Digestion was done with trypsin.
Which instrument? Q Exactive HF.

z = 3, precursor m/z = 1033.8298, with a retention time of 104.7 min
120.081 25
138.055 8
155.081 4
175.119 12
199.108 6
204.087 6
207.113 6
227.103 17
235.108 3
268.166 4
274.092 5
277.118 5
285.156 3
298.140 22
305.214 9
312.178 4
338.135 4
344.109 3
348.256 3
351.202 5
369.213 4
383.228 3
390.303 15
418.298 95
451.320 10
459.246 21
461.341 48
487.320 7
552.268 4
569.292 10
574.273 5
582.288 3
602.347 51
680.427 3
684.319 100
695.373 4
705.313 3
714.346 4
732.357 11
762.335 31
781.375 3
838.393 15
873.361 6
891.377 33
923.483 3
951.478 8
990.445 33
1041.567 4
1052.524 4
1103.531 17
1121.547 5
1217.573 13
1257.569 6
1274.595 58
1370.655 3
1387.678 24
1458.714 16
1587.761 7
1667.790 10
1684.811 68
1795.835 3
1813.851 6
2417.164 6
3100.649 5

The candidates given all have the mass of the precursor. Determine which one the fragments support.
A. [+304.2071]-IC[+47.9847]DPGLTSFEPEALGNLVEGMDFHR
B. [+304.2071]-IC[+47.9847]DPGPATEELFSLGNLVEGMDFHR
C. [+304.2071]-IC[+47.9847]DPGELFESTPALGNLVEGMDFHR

Choice A, [+304.2071]-IC[+47.9847]DPGLTSFEPEALGNLVEGMDFHR. Matched b and y fragment ions: 24 for A, 18 for B and 19 for C.

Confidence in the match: 90%
Marked peaks: 120.081 [imm F] | 155.081 [internal PG] | 175.119 [y1+] | 199.108 [internal EP-CO] | 207.113 [internal SF-CO] | 227.103 [internal EP] | 235.108 [internal SF] | 268.166 [internal PGL] | 277.118 [internal FE] | 285.156 [internal LGN] | 298.140 [internal PEA] | 305.214 [tag ion] | 312.178 [y2+] | 369.213 [internal PGLT] | 390.303 [a1+] | 418.298 [b1+] | 459.246 [y3+] | 552.268 [y9++] | 569.292 [b2+] | 574.273 [y4+] | 582.288 [internal PEALGN] | 684.319 [b3+] | 705.313 [y5+] | 762.335 [y6+] | 781.375 [b4+] | 838.393 [b5+] | 873.361 [y7-H2O+] | 891.377 [y7+] | 923.483 [a6+] | 951.478 [b6+] | 990.445 [y8+] | 1052.524 [b7+] | 1103.531 [y9+] | 1121.547 [b8-H2O+] | 1217.573 [y10+] | 1257.569 [y11-NH3+] | 1274.595 [y11+] | 1370.655 [y12-NH3+] | 1387.678 [y12+] | 1458.714 [y13+] | 1587.761 [y14+] | 1667.790 [y15-NH3+] | 1684.811 [y15+] | 1795.835 [y16-H2O+] | 1813.851 [y16+]